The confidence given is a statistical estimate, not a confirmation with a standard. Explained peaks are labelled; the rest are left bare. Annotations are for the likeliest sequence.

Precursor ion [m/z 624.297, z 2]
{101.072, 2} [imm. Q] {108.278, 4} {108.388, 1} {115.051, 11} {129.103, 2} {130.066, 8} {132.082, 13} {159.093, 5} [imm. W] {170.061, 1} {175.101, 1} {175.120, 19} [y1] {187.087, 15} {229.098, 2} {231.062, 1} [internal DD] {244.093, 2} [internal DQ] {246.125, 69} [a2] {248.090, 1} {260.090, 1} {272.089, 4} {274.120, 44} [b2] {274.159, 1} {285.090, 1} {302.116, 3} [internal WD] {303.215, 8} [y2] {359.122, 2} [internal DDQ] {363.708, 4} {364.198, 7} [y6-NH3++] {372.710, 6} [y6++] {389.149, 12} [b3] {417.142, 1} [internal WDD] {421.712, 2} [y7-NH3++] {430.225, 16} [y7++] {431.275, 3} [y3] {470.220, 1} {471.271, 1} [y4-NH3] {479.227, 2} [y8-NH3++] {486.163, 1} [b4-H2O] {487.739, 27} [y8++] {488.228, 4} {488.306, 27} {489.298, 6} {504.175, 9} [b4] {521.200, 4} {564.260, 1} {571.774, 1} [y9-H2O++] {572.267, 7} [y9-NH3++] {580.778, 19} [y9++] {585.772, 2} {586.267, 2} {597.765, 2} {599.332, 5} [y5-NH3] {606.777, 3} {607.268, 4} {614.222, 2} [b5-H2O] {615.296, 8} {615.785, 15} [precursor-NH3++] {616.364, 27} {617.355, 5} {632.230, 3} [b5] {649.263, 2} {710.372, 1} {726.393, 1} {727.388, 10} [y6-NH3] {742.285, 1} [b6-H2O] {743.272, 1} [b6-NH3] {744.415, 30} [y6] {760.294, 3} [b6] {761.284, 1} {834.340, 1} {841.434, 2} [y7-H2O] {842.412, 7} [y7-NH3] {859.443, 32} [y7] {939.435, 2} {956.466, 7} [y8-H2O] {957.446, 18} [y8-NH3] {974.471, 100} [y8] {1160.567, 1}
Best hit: SWDDQQGQKR 0.99
Mods: none | Chemical formula: C51H78N18O19 | Bonds covered: 9 of 9 | Protein match: Single-stranded DNA-binding protein (C3Y92_14690, A0A4P6HNZ7) | Protein positions: 86-95

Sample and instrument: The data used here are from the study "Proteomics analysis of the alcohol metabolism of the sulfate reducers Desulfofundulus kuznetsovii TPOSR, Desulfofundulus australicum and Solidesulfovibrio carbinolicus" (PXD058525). The sample: material: cells; genotype: wild type; treatment: electron donor: ethanol; dose: 20 mM; medium: sulfate basal medium with cobalt and vitamin B12; time: mid-exponential phase. For digestion, trypsin was used. Instrument: Orbitrap Exploris 480, HCD.